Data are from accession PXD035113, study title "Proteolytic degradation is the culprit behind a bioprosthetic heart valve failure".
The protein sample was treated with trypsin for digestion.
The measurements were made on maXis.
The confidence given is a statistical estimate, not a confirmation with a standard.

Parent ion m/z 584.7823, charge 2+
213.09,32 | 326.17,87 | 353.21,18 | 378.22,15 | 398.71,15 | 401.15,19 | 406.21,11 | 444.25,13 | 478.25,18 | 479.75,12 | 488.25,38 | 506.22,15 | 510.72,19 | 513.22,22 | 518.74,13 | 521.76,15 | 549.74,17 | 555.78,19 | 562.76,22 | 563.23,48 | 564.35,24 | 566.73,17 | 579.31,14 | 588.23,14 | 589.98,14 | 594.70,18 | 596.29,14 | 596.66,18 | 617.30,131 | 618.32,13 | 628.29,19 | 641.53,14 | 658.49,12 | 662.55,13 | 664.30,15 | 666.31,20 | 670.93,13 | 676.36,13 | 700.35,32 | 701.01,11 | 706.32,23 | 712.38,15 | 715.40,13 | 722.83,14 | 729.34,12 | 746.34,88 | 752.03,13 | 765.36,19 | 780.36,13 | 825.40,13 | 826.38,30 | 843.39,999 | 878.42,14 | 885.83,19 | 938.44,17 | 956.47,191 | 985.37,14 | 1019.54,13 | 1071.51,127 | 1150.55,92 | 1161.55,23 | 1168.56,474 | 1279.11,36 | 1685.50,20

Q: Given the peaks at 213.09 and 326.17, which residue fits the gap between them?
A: They sit 113.08 apart, and that matches leucine or isoleucine (L/I) (residue mass 113.08).

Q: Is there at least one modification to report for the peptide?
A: The answer is no.

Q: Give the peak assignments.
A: y4 at 488.25; y5 at 617.30; y6 at 746.34; y7 at 843.39; y8 at 956.47; y9 at 1071.51; b2 at 213.09; b3 at 326.17

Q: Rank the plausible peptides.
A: PDLPEENQAR
Confidence: 99%

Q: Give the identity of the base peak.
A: Ion: y7. m/z: 843.39. Corresponds to the last 7 residues (PEENQAR), charge 1+.

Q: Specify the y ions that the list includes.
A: y4, y5, y6, y7, y8 and y9.